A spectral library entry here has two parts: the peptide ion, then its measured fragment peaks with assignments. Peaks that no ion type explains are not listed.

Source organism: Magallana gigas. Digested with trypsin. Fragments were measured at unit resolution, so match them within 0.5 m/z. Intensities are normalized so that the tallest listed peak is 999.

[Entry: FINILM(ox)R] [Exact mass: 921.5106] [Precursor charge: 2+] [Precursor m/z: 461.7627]
m/e,RelativeIntensity,Ion
175.18,32,y1
233.25,358,a2
261.26,173,b2
322.29,56,y2
375.32,128,b3
376.49,25,b3+i
417.35,26,y3-H2O
435.35,247,y3
453.02,170,parent-H2O^2
488.34,111,b4
548.39,124,y4
601.42,62,b5
662.43,999,y5
663.44,61,y5+i
//
Est. probability: 99%

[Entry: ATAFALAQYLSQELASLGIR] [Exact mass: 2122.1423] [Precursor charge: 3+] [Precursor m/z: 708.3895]
m/e,RelativeIntensity,Ion
288.23,129,y2
345.27,514,y3
458.27,235,y4
537.48,114,y10^2
545.29,567,y5
546.32,144,y5+i
557.30,161,b6-H2O
575.19,294,b6
616.38,647,y6
617.35,102,y6+i
646.34,192,b7
675.47,223,y12^2
697.98,410,b13^2
729.43,233,y7
739.49,156,y13^2
754.50,544,b14^2
790.05,761,b15^2
824.62,467,b16-H2O^2
833.66,350,b16^2
858.57,203,y8
881.15,999,b17-H2O^2
918.69,595,b18^2
975.19,353,b19^2
1050.55,166,b10
1051.55,105,b10+i
1394.56,109,b13
//
Est. probability: 99%

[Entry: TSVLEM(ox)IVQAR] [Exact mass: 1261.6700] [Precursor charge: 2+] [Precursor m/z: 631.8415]
m/e,RelativeIntensity,Ion
246.26,437,y2
374.36,999,y3
473.35,824,y4
586.44,838,y5
862.46,780,y7
863.56,340,y7+i
871.52,637,b8-H2O
889.53,405,b8
975.57,579,y8
1017.56,495,b9
//
Est. probability: 99%

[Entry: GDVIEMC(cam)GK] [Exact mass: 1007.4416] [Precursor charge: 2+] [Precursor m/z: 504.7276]
m/e,RelativeIntensity,Ion
244.19,104,a3
272.19,336,b3
357.26,126,a4
364.25,110,y3
367.30,69,b4-H2O
385.30,238,b4
418.74,288,y7^2
495.11,704,y4
514.28,75,b5
606.34,49,y5-H2O
624.26,999,y5
625.36,147,y5+i
645.26,76,b6
737.32,681,y6
738.31,113,y6+i
805.28,63,b7
836.40,59,y7
//
Est. probability: 99%

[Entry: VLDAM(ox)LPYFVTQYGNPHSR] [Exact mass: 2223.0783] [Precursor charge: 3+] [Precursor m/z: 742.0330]
m/e,RelativeIntensity,Ion
328.28,21,b3
496.28,53,y4
546.22,27,b5
633.91,21,b11^2
659.32,80,b6
660.35,27,b6+i
667.28,37,y6
668.22,21,y6+i
783.58,406,y13^2
830.51,56,y7
831.42,19,y7+i
840.08,215,y14^2
913.60,238,y15^2 or b16^2
949.09,190,y16^2
1006.64,999,y17^2
1059.42,26,y9
//
Est. probability: 99%